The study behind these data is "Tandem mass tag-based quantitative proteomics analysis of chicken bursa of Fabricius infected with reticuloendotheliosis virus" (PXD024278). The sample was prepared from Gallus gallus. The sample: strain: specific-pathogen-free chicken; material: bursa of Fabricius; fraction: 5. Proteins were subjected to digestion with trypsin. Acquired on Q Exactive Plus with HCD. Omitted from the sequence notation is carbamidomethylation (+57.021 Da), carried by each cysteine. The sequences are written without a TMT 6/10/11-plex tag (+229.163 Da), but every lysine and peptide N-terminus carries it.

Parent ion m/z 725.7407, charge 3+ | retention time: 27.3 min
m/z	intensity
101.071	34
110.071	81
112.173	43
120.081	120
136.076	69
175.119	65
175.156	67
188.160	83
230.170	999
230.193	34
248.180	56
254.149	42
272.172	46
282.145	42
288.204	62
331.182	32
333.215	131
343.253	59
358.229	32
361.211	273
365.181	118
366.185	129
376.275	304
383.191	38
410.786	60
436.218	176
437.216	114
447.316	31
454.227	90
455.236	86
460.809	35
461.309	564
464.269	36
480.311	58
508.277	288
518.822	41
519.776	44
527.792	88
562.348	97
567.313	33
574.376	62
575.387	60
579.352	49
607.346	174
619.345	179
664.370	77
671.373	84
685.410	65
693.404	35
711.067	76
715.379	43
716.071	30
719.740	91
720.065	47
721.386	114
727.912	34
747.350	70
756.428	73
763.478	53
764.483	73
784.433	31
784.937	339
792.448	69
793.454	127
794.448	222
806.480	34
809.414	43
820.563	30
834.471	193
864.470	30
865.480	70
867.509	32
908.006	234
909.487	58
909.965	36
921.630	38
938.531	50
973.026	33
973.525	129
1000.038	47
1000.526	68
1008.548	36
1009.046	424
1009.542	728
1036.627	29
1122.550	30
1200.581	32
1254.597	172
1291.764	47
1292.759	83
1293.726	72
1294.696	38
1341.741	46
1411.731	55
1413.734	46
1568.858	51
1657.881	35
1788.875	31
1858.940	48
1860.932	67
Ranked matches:
1) MFVGGLSW(diox)DTSKK	very likely
Precursor error: -0.5 ppm; Order not fixed by the main ion series: S7-W8, S11-K12
Annotated peaks: 230.170 (whole tag); 461.309 (y_4^2); 784.937 (y_10^2); 376.275 (y_1); 508.277 (b_2); 361.211 (b_1); 908.006 (y_12^2); 834.471 (b_6); 619.345 (y_6-NH3^2); 607.346 (b_3); 1254.597 (b_9); 333.215 (a_1); 120.081 (imm. F); 721.386 (b_5); 719.740 (precursor-H2O^3); 671.373 (y_7^2); 664.370 (b_4); 756.428 (y_9^2); 410.786 (y_3^2); 1568.858 (y_10); 579.352 (a_3); 720.065 (precursor-NH3^3); 1341.741 (y_7); 518.822 (y_5^2); 806.480 (a_6); 727.912 (y_8^2); 820.563 (y_3); 1036.627 (y_5)